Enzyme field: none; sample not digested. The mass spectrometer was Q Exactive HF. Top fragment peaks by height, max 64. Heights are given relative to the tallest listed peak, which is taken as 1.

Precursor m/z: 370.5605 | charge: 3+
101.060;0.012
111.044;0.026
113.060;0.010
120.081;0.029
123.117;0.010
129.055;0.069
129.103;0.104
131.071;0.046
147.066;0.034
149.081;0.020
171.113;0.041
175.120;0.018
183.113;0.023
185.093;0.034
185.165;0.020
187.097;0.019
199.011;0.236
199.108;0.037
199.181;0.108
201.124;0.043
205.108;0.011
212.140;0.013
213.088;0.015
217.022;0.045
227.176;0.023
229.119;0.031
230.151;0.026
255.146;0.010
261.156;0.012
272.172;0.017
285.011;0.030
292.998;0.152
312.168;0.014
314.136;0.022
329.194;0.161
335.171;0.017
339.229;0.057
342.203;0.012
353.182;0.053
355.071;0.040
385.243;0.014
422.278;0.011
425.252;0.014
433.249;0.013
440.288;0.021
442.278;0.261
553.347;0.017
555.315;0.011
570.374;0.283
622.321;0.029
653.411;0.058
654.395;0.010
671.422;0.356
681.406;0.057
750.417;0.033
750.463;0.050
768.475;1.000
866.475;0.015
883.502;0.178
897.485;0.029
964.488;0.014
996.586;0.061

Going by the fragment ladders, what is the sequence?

Taking the precursor at m/z 370.5605 with its charge of 3+, we get a neutral mass of 1108.660 Da.

We read the y series from the C-terminus, starting from water plus a proton (19.018):
y1 175.120: +156.102 = R
y2 272.172: +97.052 = P
y3 329.194: +57.022 = G
y4 442.278: +113.084 = L/I
y5 570.374: +128.096 = K
y6 671.422: +101.048 = T
y7 768.475: +97.053 = P
y8 883.502: +115.027 = D
y9 996.586: +113.084 = L/I
What remains between the final y ion and the whole peptide (MH+)? 113.08 = L/I

b ladder as read from the N-terminus, with a proton (1.007) as the base:
b2 227.176: +226.169 = possibly L/I + L/I
b3 342.203: +115.027 = D

We match the spectrum to ILDPTKLGPR, calculated mass 1108.660 Da. The ladders do not distinguish L from I.

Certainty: 0.99
Ion assignments:
171.113,internal LG
175.120,y1
185.093,internal DP-CO
199.108,internal PT
199.181,a2
201.124,internal LD-CO
212.140,internal TK-H2O
213.088,internal DP
227.176,b2
229.119,internal LD
230.151,internal TK
255.146,y2-NH3
272.172,y2
312.168,y3-NH3
314.136,internal DPT
329.194,y3
342.203,b3
425.252,y4-NH3
433.249,y8-H2O++
440.288,internal PTKL
442.278,y4
553.347,y5-NH3
570.374,y5
653.411,y6-H2O
654.395,y6-NH3
671.422,y6
750.463,y7-H2O
768.475,y7
866.475,y8-NH3
883.502,y8
996.586,y9